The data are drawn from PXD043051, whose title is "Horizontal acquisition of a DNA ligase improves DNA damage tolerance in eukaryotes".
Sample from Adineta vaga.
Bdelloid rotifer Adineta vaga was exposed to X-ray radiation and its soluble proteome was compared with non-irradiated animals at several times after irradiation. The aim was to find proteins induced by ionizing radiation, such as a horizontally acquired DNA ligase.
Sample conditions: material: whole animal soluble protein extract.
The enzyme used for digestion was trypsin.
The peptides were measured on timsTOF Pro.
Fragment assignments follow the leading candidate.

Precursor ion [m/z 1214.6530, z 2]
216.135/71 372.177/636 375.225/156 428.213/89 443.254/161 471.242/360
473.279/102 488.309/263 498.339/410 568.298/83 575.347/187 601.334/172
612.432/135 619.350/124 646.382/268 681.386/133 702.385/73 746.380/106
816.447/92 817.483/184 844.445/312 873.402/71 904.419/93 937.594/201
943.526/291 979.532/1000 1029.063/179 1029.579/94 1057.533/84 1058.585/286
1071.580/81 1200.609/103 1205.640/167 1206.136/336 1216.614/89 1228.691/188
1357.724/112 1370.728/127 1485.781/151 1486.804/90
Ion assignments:
375.225 → y3
488.309 → y4
575.347 → y5
646.382 → y6
1058.585 → y10
1228.691 → y12
1357.724 → y13
1485.781 → y14
979.532 → y18²⁺
1029.063 → y19²⁺
372.177 → b3
471.242 → b4
568.298 → b5
681.386 → b6
844.445 → b7
943.526 → b8
1071.580 → b9
1200.609 → b10
1370.728 → b12
443.254 → a4
816.447 → a7
1205.640 → parent-H2O²⁺
1206.136 → parent-NH3²⁺
428.213 → int(VQEA)
473.279 → int(VPLY)
601.334 → int(PLYVQ)
What it could be:
1) LEEVPLYVQEAVNQGLASLVEK (confidence 0.99)
Mods: none | Share of listed intensity explained: 77% | Cleavages seen: 13 of 21 | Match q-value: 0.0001